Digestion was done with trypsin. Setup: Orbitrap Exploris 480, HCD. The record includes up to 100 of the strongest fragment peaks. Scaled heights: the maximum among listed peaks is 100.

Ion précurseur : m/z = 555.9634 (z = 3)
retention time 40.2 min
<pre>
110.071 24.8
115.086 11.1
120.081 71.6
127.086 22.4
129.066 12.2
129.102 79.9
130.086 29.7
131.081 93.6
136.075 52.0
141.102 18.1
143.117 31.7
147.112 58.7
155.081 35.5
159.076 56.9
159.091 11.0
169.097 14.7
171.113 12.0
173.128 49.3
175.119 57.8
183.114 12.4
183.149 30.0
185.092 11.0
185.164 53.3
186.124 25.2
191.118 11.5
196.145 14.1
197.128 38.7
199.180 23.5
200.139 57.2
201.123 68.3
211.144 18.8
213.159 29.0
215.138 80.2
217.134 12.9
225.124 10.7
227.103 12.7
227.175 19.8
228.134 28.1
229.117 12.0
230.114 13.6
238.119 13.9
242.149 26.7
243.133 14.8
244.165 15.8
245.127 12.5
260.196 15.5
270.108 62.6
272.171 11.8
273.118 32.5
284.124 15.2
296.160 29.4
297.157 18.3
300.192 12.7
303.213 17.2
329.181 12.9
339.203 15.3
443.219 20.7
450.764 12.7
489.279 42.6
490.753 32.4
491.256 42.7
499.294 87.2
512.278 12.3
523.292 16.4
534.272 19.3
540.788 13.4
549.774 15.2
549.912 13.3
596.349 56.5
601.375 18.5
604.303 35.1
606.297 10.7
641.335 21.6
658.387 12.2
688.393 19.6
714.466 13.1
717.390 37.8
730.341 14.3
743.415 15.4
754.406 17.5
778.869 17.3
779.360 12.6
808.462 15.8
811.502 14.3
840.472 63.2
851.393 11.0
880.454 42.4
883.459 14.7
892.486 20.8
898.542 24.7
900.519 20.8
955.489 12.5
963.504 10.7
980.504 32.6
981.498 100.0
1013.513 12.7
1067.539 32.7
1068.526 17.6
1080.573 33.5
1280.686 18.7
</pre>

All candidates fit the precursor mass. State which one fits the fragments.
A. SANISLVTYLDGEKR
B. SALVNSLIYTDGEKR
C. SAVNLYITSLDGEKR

A
The b and y ions that match come to 14 for A, 8 for B and 7 for C.

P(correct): 99%
Explained peaks: a(2) 131.08, imm(Y) 136.08, b(2) 159.08, y(1) 175.12, a(3) 245.13, b(3) 273.12, int(SLV) 300.19, y(2) 303.21, y(4) 489.28, y(8)++ 491.26, y(9)++ 540.79, y(5) 604.30, y(6) 717.39, y(13)++ 754.41, y(7) 880.45, y(8) 981.50, y(9) 1080.57, y(11) 1280.69